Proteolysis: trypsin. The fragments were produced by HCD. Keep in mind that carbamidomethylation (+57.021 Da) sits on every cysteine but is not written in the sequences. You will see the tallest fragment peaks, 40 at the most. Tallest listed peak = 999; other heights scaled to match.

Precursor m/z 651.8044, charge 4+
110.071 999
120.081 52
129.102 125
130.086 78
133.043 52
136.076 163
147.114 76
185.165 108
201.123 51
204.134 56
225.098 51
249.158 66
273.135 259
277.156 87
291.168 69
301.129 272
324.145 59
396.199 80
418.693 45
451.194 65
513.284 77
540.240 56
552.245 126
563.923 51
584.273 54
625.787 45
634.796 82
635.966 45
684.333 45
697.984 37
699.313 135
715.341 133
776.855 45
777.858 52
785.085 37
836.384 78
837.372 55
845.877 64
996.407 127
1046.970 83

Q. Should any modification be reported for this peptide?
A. Yes, this peptide has deamidation on N6.

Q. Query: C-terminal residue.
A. Lysine, written K.

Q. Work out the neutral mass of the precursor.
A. It is 2603.188 Da, since (m/z − 1.00728) × 4 gives that value.

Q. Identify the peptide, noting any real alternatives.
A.
1. HYLVSN[Deamidated]ISHDTVLQCHFTCSGK, probability 95%

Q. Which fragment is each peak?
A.
147.11 y1
204.13 y2
291.17 y3
451.19 y4
552.25 y5
699.31 y6
836.38 y7
418.69 y7++
996.41 y8
776.86 y13++
563.92 y14+++
697.98 y18+++
301.13 b2
513.28 b4
715.34 b6
584.27 b10++
634.80 b11++
684.33 b12++
635.97 b16+++
129.10 y1-H2O
130.09 y1-NH3
396.20 b3-H2O
625.79 b11-H2O++
273.14 a2
201.12 internal IS
225.10 internal SH
249.16 internal YL-CO
277.16 internal YL
110.07 immonium H
120.08 immonium F
133.04 immonium C(cam)
136.08 immonium Y

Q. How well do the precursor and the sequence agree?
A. Theoretical m/z 651.8047; mass error -0.5 ppm.

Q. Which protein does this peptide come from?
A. Intercellular adhesion molecule 2 (ICAM2, P13598), residues 77 to 98.